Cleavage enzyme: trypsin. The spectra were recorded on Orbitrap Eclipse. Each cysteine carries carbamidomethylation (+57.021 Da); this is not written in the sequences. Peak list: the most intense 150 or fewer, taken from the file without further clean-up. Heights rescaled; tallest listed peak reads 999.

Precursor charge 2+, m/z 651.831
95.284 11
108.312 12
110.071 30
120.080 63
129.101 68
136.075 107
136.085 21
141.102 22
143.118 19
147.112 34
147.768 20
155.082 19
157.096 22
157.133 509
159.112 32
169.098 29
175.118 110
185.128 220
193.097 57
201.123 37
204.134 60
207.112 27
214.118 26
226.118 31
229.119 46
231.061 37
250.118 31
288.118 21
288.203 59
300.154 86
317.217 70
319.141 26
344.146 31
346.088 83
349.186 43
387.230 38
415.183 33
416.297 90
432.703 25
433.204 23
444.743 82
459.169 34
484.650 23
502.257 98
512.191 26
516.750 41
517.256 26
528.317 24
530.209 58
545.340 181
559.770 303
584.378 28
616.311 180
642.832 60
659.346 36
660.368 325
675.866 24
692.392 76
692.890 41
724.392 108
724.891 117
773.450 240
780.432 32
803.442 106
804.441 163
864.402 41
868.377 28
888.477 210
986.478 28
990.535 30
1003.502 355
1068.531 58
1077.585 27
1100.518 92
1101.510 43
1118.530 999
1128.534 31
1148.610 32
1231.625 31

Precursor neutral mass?
By the relation M = (m/z − 1.00728) × 2, M is 1301.647 Da.

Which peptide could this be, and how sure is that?
1. ALDDDIDEKLR [99%]

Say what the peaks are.
175.118  y1
288.203  y2
416.297  y3
545.340  y4
660.368  y5
773.450  y6
387.230  y6^2+
888.477  y7
444.743  y7^2+
1003.502  y8
502.257  y8^2+
1118.530  y9
559.770  y9^2+
1231.625  y10
616.311  y10^2+
185.128  b2
300.154  b3
415.183  b4
530.209  b5
1128.534  b10
528.317  y4-NH3
986.478  y8-NH3
1100.518  y9-H2O
512.191  b5-H2O
157.133  a2
642.832  prec-H2O^2+
201.123  int LD-CO
229.119  int LD
231.061  int DD
344.146  int LDD
346.088  int DDD
459.169  int LDDD

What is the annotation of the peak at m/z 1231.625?
The ion y10 gives the peak at m/z 1231.625; it corresponds to the last 10 residues (LDDDIDEKLR), charge 1+.

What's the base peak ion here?
Peak at m/z 1118.530, assigned y9: the last 9 residues (DDDIDEKLR), charge 1+.